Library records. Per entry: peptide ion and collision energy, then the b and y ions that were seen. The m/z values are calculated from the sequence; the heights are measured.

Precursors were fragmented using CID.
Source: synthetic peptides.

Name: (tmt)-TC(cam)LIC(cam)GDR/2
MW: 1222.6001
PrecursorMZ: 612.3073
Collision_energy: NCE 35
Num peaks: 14
175.12 9 y(1)
331.22 10 b(1)
347.17 5 y(3)
447.20 4 y(7)++
491.25 18 b(2)
507.20 13 y(4)
604.33 36 b(3)
620.28 8 y(5)
717.42 69 b(4)
733.37 11 y(6)
877.45 26 b(5)
893.40 25 y(7)
934.47 9 b(6)
1049.50 100 b(7)

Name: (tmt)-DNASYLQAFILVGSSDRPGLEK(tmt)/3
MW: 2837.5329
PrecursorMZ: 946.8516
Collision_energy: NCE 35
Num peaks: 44
345.20 15 b(1)
376.28 46 y(1)
386.74 8 y(5)++
459.24 15 b(2)
464.79 100 y(6)++
505.32 15 y(2)
530.28 15 b(3)
565.82 8 y(8)++
617.31 23 b(4)
618.40 15 y(3)
637.85 15 y(10)++
675.42 15 y(4)
687.38 31 y(11)++
743.92 8 y(12)++
772.48 62 y(5)
780.37 62 b(5)
800.47 23 y(13)++
874.00 31 y(14)++
893.46 77 b(6)
909.52 54 y(15)++
928.58 100 y(6)
973.55 54 y(16)++
1021.52 31 b(7)
1030.09 15 y(17)++
1034.04 46 b(17)++
1043.60 8 y(7)
1082.57 15 b(18)++
1092.55 23 b(8)
1111.08 23 b(19)++
1155.14 23 y(19)++
1167.62 15 b(20)++
1190.66 15 y(20)++
1217.67 23 y(9)
1232.14 62 b(21)++
1239.62 31 b(9)
1247.68 69 y(21)++
1274.69 38 y(10)
1352.70 15 b(10)
1373.76 23 y(11)
1465.79 15 b(11)
1486.84 15 y(12)
1564.86 15 b(12)
1599.93 8 y(13)
1910.97 31 b(16)

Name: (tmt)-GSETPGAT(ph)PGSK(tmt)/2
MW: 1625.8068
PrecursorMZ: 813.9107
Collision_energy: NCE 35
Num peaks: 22
374.22 1 b(2)
376.28 5 y(1)
463.31 3 y(2)
463.73 1 y(7)++
503.27 10 b(3)
512.26 1 y(8)++
520.33 3 y(3)
562.78 1 y(9)++
604.31 18 b(4)
617.38 100 y(4)
627.30 4 y(10)++
701.37 4 b(5)
758.39 4 b(6)
798.40 2 y(5)
829.43 4 b(7)
869.43 1 y(6)
926.45 5 y(7)
1010.44 2 b(8)
1023.51 10 y(8)
1124.56 2 y(9)
1164.51 2 b(10)
1251.55 1 b(11)

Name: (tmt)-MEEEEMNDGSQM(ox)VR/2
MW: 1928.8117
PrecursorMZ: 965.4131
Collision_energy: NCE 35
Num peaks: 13
490.25 13 b(2)
619.30 13 b(3)
693.33 53 y(6)
748.34 20 b(4)
808.36 13 y(7)
877.38 33 b(5)
922.40 13 y(8)
1008.42 13 b(6)
1053.45 7 y(9)
1122.46 13 b(7)
1182.49 7 y(10)
1237.49 100 b(8)
1311.53 7 y(11)

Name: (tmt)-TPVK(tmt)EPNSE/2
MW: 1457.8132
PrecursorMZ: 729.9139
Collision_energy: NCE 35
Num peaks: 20
331.22 34 b(1)
349.14 1 y(3)
428.27 2 b(2)
442.80 12 b(4)++
446.19 9 y(4)
466.75 1 y(6)++
507.32 63 b(5)++
516.28 2 y(7)++
527.34 7 b(3)
555.85 9 b(6)++
564.81 18 y(8)++
575.23 3 y(5)
612.87 36 b(7)++
656.39 17 b(8)++
884.60 7 b(4)
932.49 11 y(6)
1013.64 22 b(5)
1031.56 4 y(7)
1110.69 3 b(6)
1128.61 100 y(8)

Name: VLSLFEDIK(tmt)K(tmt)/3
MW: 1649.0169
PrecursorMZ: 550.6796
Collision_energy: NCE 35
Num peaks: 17
213.16 8 b(2)
300.19 4 b(3)
367.27 29 y(2)++
376.28 19 y(1)
413.28 8 b(4)
423.81 16 y(3)++
481.33 18 y(4)++
545.85 19 y(5)++
560.34 3 b(5)
619.38 66 y(6)++
637.88 9 b(9)++
675.92 9 y(7)++
689.39 4 b(6)
719.44 100 y(8)++
775.98 1 y(9)++
804.41 3 b(7)
917.50 3 b(8)

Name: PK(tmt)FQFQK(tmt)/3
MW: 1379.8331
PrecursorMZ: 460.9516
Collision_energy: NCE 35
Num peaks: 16
228.16 3 b(2)++
252.67 4 y(2)++
301.70 13 b(3)++
326.21 19 y(3)++
365.73 70 b(4)++
376.28 64 y(1)
390.23 10 y(4)++
439.26 63 b(5)++
503.29 24 b(6)++
504.33 91 y(2)
602.39 26 b(3)
642.40 5 y(6)++
651.40 100 y(3)
730.44 12 b(4)
779.46 2 y(4)
877.51 2 b(5)

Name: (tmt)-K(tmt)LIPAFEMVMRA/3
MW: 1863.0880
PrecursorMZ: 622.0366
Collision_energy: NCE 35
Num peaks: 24
294.22 17 b(1)++
350.76 41 b(2)++
377.20 2 y(3)
407.30 100 b(3)++
455.83 2 b(4)++
476.26 2 y(4)
477.73 2 y(8)++
491.35 9 b(5)++
526.26 5 y(9)++
564.88 21 b(6)++
582.80 1 y(10)++
607.31 11 y(5)
629.40 12 b(7)++
694.92 13 b(8)++
700.51 5 b(2)
736.35 4 y(6)
744.46 9 b(9)++
809.98 1 b(10)++
813.60 9 b(3)
883.42 7 y(7)
954.45 4 y(8)
981.69 1 b(5)
1051.51 55 y(9)
1164.59 1 y(10)

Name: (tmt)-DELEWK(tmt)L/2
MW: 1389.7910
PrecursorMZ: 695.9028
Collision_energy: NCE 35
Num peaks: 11
345.20 19 b(1)
474.24 27 b(2)
489.36 16 y(2)
587.32 17 b(3)
630.36 100 b(6)++
675.44 42 y(3)
716.37 37 b(4)
804.48 16 y(4)
902.45 10 b(5)
917.57 22 y(5)
1046.61 14 y(6)

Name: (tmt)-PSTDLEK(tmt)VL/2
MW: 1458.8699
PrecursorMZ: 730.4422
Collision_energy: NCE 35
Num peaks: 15
231.17 1 y(2)
414.26 5 b(2)
515.30 6 b(3)
588.43 22 y(3)
615.36 75 b(7)++
630.33 62 b(4)
664.89 100 b(8)++
717.47 7 y(4)
743.41 4 b(5)
830.55 53 y(5)
872.46 21 b(6)
945.58 9 y(6)
1046.63 6 y(7)
1133.66 5 y(8)
1229.71 2 b(7)

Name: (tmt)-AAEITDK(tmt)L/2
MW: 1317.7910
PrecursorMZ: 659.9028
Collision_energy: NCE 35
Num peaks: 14
301.21 15 b(1)
372.24 11 b(2)
474.28 3 y(6)++
489.36 100 y(2)
501.29 31 b(3)
594.36 40 b(7)++
604.39 61 y(3)
614.37 15 b(4)
705.43 14 y(4)
715.42 5 b(5)
818.52 12 y(5)
830.45 56 b(6)
947.56 5 y(6)
1018.60 6 y(7)